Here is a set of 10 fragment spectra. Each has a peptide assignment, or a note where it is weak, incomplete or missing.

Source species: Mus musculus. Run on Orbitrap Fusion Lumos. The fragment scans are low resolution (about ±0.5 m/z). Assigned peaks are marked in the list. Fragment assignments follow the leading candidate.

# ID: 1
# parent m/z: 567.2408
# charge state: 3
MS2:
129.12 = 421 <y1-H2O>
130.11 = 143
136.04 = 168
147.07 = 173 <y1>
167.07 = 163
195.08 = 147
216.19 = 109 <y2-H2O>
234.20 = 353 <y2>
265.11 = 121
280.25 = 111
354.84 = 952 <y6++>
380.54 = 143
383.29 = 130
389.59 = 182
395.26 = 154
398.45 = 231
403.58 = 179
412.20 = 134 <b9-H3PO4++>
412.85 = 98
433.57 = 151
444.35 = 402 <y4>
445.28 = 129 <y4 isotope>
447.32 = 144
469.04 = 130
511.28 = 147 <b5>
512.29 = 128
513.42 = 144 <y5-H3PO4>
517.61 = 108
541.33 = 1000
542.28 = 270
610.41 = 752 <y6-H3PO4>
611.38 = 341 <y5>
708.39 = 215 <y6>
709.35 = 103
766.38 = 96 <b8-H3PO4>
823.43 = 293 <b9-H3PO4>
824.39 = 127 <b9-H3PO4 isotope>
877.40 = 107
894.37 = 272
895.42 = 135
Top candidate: KPGNNEGS[Phospho]GAPS[Phospho]PLSK [near certain, 99%]
PTMs: phosphorylation on S8 and phosphorylation on S12; Source protein: Clathrin coat assembly protein AP180 (Snap91, Q61548); Location: 289-304

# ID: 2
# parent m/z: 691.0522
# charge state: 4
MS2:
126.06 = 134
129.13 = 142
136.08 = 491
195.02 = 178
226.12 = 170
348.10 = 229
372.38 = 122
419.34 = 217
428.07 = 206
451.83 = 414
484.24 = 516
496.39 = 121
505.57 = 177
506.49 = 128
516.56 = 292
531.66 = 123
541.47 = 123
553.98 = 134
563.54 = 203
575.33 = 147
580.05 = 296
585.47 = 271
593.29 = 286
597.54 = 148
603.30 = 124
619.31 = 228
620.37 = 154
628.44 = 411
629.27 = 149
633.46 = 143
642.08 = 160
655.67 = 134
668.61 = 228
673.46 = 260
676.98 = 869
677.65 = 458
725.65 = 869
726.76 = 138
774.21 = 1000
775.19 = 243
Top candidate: none found

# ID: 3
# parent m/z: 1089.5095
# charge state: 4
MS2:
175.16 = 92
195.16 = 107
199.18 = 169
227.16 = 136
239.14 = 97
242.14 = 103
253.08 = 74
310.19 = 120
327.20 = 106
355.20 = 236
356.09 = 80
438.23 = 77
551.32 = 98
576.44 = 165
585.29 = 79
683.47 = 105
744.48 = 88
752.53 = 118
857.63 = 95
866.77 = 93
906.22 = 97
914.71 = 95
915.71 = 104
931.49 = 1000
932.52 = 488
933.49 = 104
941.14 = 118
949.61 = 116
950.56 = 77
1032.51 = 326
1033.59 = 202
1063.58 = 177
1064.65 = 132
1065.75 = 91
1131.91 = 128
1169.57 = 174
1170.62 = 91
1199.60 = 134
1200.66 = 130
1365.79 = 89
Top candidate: unknown

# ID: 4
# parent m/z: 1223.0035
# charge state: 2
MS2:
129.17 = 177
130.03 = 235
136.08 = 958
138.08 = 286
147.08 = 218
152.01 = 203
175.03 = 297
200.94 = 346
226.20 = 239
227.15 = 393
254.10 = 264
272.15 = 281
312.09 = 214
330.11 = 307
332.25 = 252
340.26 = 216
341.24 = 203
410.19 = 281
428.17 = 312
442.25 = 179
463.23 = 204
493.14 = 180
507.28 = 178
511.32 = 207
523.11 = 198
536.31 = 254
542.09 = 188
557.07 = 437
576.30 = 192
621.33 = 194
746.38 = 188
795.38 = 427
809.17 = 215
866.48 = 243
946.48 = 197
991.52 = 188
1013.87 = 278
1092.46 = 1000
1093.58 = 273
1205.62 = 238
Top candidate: unidentified

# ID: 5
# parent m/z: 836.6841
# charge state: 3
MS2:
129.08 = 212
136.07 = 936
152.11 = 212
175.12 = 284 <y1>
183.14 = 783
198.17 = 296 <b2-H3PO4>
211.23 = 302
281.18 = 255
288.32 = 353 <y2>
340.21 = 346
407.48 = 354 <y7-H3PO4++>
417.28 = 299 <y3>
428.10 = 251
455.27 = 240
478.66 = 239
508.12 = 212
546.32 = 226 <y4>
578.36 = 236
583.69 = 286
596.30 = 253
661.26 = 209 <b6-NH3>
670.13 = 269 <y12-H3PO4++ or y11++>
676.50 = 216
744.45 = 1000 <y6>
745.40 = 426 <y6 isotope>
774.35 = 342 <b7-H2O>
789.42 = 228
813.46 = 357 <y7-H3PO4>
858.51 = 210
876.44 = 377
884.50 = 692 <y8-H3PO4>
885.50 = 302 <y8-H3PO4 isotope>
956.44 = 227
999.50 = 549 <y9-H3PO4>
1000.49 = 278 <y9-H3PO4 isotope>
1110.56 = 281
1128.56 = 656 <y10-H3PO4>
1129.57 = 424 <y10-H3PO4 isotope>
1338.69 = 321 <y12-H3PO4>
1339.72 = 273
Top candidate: S[Phospho]KTPPSNLS[Phospho]PIEDAS[Phospho]PTEELR [long shot, 35%]; else S[Phospho]KT[Phospho]PPSNLSPIEDAS[Phospho]PTEELR [long shot, 35%]; else SKT[Phospho]PPSNLS[Phospho]PIEDAS[Phospho]PTEELR [long shot, 10%]; else S[Phospho]KTPPS[Phospho]NLSPIEDAS[Phospho]PTEELR [long shot, 10%]
Same sequence; the site is what is uncertain.
Source protein: Protein bassoon (Bsn, O88737); Location: 1100-1120

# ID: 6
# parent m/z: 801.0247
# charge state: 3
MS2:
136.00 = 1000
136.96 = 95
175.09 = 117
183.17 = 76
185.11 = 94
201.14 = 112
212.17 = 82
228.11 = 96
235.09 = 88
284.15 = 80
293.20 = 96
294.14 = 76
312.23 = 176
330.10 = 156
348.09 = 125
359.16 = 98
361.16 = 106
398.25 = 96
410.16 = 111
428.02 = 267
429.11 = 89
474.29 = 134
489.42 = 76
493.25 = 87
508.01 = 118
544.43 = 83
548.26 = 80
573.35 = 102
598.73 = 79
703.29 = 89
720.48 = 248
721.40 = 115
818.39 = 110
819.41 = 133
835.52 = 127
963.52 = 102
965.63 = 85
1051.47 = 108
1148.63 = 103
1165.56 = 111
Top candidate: unknown

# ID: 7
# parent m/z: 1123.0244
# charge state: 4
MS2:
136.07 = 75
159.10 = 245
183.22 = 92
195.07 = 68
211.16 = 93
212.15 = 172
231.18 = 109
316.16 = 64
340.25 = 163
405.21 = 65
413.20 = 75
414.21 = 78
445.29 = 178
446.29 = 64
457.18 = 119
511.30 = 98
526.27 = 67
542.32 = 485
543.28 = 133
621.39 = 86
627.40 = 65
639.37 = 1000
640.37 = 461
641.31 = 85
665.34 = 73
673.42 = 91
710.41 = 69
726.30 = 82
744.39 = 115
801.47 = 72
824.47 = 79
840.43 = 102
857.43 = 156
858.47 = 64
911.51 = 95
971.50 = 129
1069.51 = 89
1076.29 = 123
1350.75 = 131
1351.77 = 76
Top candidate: not identified

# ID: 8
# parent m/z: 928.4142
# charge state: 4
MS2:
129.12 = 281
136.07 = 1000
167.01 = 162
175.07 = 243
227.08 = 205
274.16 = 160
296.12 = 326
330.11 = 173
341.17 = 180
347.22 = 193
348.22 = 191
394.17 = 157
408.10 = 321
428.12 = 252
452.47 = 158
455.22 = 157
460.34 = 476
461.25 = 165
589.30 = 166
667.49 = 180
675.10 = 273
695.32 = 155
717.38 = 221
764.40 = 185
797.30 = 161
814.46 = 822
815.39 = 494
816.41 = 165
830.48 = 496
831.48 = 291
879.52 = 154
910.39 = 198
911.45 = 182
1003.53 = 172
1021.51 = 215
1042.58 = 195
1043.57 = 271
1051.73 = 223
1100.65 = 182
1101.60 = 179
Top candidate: unknown

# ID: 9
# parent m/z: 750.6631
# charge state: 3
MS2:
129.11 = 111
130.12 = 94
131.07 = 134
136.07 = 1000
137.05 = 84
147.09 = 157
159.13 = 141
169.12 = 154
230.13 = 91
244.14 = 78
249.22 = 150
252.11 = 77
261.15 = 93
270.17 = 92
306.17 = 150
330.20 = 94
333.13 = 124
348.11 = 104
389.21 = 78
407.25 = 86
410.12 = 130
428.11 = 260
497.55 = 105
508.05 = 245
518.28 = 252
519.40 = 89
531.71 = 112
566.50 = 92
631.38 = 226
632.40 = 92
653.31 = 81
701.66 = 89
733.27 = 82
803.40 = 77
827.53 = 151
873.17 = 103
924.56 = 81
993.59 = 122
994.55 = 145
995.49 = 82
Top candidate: no reliable match

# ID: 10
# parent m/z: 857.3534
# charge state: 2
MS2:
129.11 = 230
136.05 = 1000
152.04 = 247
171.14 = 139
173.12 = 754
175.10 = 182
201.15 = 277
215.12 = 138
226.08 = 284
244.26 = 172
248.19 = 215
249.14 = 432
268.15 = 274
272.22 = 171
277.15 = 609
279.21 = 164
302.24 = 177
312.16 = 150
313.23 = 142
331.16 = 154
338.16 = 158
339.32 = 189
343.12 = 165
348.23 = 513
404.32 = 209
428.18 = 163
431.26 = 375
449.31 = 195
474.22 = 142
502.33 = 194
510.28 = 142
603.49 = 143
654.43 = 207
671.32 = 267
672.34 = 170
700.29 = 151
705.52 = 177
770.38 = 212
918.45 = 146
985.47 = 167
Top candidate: not identified